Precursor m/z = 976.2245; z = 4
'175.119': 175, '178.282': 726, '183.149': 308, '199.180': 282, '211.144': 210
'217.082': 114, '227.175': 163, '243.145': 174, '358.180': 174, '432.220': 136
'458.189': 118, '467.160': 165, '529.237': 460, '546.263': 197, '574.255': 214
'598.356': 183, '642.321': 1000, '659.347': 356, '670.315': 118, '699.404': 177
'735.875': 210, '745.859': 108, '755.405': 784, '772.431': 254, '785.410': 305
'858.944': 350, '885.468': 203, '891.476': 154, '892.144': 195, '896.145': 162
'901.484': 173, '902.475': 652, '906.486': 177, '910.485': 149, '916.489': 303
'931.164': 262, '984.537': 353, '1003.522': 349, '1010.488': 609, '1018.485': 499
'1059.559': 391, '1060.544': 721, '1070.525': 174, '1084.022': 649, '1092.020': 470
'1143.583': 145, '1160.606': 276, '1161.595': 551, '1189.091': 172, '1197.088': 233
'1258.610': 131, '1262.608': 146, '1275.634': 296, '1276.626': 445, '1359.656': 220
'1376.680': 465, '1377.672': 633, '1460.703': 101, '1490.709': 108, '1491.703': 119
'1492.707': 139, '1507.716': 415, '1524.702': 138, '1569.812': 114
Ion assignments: y1+ +R = 175.12; y4+ +GAE = 432.22; y5+ +N = 546.26; y6+ +I = 659.35; y7+ +I = 772.43; b2+ +LI = 227.18; b5+ +NKE = 598.36; b6+ +T = 699.40; b8+ +GE = 885.47; b9+ +V = 984.54; b13++ = 735.88; b14+ +V = 1569.81; b14++ = 785.41; b15++ +F = 858.94; b18++ +MGD = 1010.49; b19++ +F = 1084.02; b21++ +PI = 1189.09; y5-NH3+ = 529.24; y6-NH3+ = 642.32; y7-NH3+ = 755.41; y8-H2O+ = 901.48; y8-NH3+ = 902.48; y9-NH3+ = 1003.52; y10-H2O+ = 1059.56; y10-NH3+ = 1060.54; y11-H2O+ = 1160.61; y11-NH3+ = 1161.60; y12-H2O+ = 1275.63; y12-NH3+ = 1276.63; y13-H2O+ = 1376.68; y13-NH3+ = 1377.67; y14-H2O+ = 1507.72; a2+ = 199.18; PI-CO internal = 183.15; PI internal = 211.14; TD internal = 217.08; NK internal = 243.15; DQDV internal = 458.19
Proposed sequence: LINKETGEVKDQDVFMGDFPIMTDTGTFIINGAER
Reliability: 0.90
Elemental formula: C171H269N43O57S2
Monoisotopic mass: 3900.8914 Da
Share of listed intensity explained: 71%
Bonds covered: 16 of 34

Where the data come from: Recorded for this sample: organism: Bacillus subtilis; material: purified RNA polymerase complex; genotype: RNAP from helD and rpoE (delta) deletion strain; treatment: none (RNAP alone); extract: SEC-enriched crosslinked peptides; fraction: SEC fraction 5. Proteolysis was carried out with trypsin. Mass spectrometer: Orbitrap Fusion Lumos.